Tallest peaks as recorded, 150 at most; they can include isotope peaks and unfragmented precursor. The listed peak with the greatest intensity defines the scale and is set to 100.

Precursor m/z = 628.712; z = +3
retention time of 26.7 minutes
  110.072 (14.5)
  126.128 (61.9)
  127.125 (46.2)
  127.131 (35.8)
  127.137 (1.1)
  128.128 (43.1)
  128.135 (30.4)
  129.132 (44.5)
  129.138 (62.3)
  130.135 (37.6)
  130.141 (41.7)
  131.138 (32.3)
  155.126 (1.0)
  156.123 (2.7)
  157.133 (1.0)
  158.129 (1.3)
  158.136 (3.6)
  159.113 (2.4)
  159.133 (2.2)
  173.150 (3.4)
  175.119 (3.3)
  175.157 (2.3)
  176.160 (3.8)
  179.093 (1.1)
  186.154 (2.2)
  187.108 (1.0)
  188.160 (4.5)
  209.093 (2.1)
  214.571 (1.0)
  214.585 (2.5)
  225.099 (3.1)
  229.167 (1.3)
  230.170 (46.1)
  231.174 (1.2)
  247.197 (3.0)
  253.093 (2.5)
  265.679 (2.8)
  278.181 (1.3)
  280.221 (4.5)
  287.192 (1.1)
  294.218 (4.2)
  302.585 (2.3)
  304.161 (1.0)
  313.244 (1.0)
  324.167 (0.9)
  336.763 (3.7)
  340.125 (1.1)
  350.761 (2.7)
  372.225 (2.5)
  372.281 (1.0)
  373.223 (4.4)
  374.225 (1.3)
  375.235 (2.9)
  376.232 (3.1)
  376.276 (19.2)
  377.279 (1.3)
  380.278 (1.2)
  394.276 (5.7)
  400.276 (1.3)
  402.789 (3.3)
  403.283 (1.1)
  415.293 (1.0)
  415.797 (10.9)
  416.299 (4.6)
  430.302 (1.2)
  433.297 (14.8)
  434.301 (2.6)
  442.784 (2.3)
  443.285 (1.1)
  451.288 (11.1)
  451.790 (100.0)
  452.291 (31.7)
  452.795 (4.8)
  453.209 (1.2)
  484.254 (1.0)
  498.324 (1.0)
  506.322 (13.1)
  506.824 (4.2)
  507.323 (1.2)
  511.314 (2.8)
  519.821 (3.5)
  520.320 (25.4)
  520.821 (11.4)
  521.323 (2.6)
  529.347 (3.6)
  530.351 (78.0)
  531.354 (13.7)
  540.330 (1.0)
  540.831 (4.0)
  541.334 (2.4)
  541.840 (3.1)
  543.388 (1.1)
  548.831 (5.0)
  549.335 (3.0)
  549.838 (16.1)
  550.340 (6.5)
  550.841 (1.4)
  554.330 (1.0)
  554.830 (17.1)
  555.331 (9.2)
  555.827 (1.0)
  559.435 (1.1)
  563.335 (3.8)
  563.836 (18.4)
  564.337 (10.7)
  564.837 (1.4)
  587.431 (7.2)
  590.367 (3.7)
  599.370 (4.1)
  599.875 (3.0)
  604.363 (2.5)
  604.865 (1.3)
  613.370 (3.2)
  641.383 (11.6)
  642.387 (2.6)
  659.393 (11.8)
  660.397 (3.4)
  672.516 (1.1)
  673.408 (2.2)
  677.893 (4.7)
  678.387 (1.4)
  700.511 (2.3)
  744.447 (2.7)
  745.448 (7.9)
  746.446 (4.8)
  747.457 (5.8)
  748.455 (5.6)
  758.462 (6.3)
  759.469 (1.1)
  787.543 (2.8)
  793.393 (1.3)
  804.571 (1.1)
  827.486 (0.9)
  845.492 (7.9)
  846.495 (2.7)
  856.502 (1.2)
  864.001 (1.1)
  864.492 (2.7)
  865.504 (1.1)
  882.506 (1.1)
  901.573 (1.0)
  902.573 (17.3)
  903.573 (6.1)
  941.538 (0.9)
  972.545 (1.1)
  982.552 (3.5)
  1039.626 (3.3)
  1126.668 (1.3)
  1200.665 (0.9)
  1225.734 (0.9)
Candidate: [TMT6plex]-K[TMT6plex]LSDHSVEPGK[TMT6plex] (99%)
Modifications: a TMT 6/10/11-plex tag on the N-terminus, a TMT 6/10/11-plex tag on K1 and a TMT 6/10/11-plex tag on K11
Theoretical neutral mass: 1883.1085 Da
Backbone bonds with an ion: 10 of 10
Source protein: Titin (Ttn, A2ASS6)
Ions assigned: 451.790 is b(4)++, 530.351 is y(3), 129.138 is reporter, 126.128 is reporter, 127.125 is reporter, 230.170 is tag ion, 129.132 is reporter, 128.128 is reporter, 130.141 is reporter, 130.135 is reporter, 127.131 is reporter, 131.138 is reporter, 452.291 is b(4)++ 13C, 128.135 is reporter, 520.320 is b(5)++, 376.276 is y(1), 563.836 is b(6)++, 902.573 is b(4), 554.830 is b(6)-H2O++, 433.297 is y(2), 110.072 is Imm-H, 531.354 is y(3) 13C, 659.393 is y(4), 641.383 is y(4)-H2O, 520.821 is b(5)++ 13C, 564.337 is b(6)++ 13C, 555.331 is b(6)-H2O++ 13C, 845.492 is y(6), 587.431 is b(1), 758.462 is y(5), 903.573 is b(4) 13C, 394.276 is b(3)++, 452.795 is b(4)++ 13C2, 677.893 is b(8)++, 294.218 is b(1)++, 982.552 is y(7), 660.397 is y(4) 13C, 1039.626 is b(5), 613.370 is b(7)++, 225.099 is internal HS, 511.314 is b(5)-H2O++, 265.679 is y(3)++, 787.543 is b(3), 350.761 is b(2)++, 846.495 is y(6) 13C, 434.301 is y(2) 13C, 642.387 is y(4)-H2O 13C, 521.323 is b(5)++ 13C2, 253.093 is internal DH, 604.363 is b(7)-H2O++, 159.113 is internal SV-CO, 700.511 is b(2), 442.784 is b(4)-H2O++, 564.837 is b(6)++ 13C2, 1126.668 is b(6), 377.279 is y(1) 13C, 604.865 is b(7)-H2O++ 13C, 231.174 is tag ion 13C, 453.209 is internal LSDH, 127.137 is reporter, 759.469 is y(5) 13C, 672.516 is a(2), 559.435 is a(1), 443.285 is b(4)-H2O++ 13C, 340.125 is internal SDH, 187.108 is internal SV, 324.167 is internal HSV, 827.486 is y(6)-H2O, 1225.734 is b(7)

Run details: Organism(s): Mus musculus. Experimental condition: material: skeletal muscle. Protein digestion was performed with trypsin. Recorded on Q Exactive HF.